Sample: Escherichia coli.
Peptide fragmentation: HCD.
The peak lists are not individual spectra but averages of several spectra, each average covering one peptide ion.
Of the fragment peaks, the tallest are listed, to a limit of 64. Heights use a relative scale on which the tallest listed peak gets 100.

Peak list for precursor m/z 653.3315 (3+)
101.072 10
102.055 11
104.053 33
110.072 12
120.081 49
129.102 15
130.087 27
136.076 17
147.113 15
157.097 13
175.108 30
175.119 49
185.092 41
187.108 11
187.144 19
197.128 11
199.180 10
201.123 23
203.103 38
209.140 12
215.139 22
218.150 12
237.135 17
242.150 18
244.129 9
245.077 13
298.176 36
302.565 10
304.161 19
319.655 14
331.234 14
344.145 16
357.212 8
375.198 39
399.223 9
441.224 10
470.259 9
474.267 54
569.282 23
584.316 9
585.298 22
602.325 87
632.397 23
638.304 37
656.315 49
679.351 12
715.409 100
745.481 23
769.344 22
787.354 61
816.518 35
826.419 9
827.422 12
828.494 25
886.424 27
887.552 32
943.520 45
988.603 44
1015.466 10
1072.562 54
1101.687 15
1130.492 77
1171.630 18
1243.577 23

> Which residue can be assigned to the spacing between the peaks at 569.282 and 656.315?
The gap amounts to 87.033; the matching residue is serine (S) at residue mass 87.032.

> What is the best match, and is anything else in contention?
HVGFQSMVEDILQVAER
Reliability: 0.99

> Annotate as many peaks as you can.
101.07 [imm(Q)], 102.06 [imm(E)], 104.05 [imm(M)], 110.07 [imm(H)], 120.08 [imm(F)], 129.10 [VG-CO internal], 157.10 [VG internal], 175.12 [y1], 209.14 [a2], 237.14 [b2], 242.15 [LQ internal], 245.08 [ED internal], 304.16 [y2], 319.66 [b6-H2O++], 344.15 [VED internal], 375.20 [y3], 441.22 [b4], 470.26 [DILQ internal], 474.27 [y4], 569.28 [b5], 584.32 [y5-H2O], 585.30 [y5-NH3], 602.33 [y5], 638.30 [b6-H2O], 656.32 [b6], 715.41 [y6], 769.34 [b7-H2O], 787.35 [b7], 828.49 [y7], 886.42 [b8], 943.52 [y8], 1015.47 [b9], 1072.56 [y9], 1130.49 [b10], 1171.63 [y10], 1243.58 [b11]